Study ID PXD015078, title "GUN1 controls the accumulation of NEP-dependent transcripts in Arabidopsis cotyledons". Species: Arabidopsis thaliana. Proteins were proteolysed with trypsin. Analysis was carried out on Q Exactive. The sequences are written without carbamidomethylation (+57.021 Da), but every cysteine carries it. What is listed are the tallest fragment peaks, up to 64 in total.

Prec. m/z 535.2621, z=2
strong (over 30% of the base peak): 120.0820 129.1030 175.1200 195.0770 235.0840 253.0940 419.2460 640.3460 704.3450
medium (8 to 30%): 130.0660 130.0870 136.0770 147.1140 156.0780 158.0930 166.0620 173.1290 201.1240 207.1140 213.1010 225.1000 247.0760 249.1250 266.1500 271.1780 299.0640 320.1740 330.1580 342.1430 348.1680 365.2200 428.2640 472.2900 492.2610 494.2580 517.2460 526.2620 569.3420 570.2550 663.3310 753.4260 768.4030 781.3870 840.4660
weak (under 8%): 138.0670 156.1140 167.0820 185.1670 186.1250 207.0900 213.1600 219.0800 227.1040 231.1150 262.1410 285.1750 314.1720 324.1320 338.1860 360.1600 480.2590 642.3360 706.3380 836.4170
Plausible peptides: {"HS(+27.99)LPDGLM(+15.99)R": 0.50, "(+27.99)-HSLPDGLM(+15.99)R": 0.40}
Same sequence; the site is what is uncertain.
Neutral mass: 1068.510 Da
Peak labels (best match): 158.0930 = y1-17, 175.1200 = y1, 225.1000 = a2, 235.0840 = b2-18, 253.0940 = b2, 338.1860 = a3, 348.1680 = b3-18, 428.2640 = y4-64, 492.2610 = y4, 526.2620 = precursor-18^2, 640.3460 = y6-64, 704.3450 = y6, 753.4260 = y7-64